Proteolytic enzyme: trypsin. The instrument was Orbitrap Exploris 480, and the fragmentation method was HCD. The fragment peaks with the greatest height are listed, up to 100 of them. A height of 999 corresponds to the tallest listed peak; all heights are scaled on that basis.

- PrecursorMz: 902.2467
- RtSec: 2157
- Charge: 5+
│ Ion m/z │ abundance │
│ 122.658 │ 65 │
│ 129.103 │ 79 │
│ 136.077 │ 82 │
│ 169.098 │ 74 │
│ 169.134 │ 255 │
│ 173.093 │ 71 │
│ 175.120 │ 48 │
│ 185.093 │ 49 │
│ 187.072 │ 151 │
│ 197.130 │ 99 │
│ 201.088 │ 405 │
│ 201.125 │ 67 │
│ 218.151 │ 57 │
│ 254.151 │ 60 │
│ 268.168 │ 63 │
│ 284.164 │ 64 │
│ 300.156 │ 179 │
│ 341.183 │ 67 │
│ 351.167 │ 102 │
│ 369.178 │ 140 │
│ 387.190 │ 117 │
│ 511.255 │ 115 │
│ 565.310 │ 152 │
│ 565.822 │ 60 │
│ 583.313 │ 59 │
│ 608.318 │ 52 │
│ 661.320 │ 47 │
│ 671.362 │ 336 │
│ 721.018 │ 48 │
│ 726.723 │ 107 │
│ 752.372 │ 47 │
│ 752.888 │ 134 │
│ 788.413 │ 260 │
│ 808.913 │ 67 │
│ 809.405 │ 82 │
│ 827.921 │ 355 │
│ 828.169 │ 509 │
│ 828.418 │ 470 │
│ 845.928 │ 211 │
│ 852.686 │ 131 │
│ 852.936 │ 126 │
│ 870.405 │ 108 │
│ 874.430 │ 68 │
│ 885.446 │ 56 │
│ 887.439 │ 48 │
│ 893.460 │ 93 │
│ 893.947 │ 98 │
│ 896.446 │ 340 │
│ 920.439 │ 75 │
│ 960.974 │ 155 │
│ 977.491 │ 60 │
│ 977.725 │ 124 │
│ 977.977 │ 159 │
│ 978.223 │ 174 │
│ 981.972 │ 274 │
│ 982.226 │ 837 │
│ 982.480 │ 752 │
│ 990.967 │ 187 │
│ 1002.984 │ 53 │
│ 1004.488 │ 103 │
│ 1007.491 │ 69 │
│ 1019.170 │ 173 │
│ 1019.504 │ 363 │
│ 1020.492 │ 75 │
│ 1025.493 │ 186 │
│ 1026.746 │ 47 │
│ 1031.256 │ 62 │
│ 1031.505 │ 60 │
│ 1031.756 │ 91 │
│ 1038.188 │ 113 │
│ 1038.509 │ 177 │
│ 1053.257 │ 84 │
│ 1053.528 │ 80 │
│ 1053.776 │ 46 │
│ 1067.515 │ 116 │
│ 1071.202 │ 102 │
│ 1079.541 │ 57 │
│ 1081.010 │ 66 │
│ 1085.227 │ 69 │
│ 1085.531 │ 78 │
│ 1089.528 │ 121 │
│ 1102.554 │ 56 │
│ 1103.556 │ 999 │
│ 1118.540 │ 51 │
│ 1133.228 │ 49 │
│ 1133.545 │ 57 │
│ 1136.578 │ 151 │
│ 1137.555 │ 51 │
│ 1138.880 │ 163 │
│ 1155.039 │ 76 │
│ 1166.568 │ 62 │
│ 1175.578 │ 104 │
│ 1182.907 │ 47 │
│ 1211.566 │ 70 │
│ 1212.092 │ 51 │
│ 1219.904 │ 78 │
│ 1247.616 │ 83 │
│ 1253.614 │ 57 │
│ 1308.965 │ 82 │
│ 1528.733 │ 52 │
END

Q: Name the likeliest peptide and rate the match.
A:
1. EGLSPVPAVNEPFDPAKHEAIMQEETDAYPDNTVIEELRR (99%)

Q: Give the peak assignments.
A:
Imm-Y 136.077
y1 175.120
b2 187.072
int VPA 268.168
int SPV 284.164
b3 300.156
b4-H2O 369.178
b4 387.190
int PAVNE 511.255
y9^2+ 565.310
b6 583.313
y11^2+ 671.362
y12^2+ 752.888
y13^2+ 788.413
y14^2+ 845.928
y15-H2O^2+ 887.439
y15^2+ 896.446
y23^3+ 920.439
y16^2+ 960.974
y26^3+ 1019.170
y26^3+ iso1 1019.504
y17^2+ 1025.493
y18-NH3^2+ 1081.010
y18^2+ 1089.528
y29^3+ 1138.880
y19^2+ 1155.039
y20^2+ 1211.566
y31^3+ 1219.904
y34^3+ 1308.965

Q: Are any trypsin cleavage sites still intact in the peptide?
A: Missed after K17 and R39; count 2.

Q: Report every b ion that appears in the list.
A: b2, b3, b4 and b6.

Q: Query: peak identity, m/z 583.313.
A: Ion b6 is the peak at m/z 583.313: the first 6 residues (EGLSPV), charge 1+.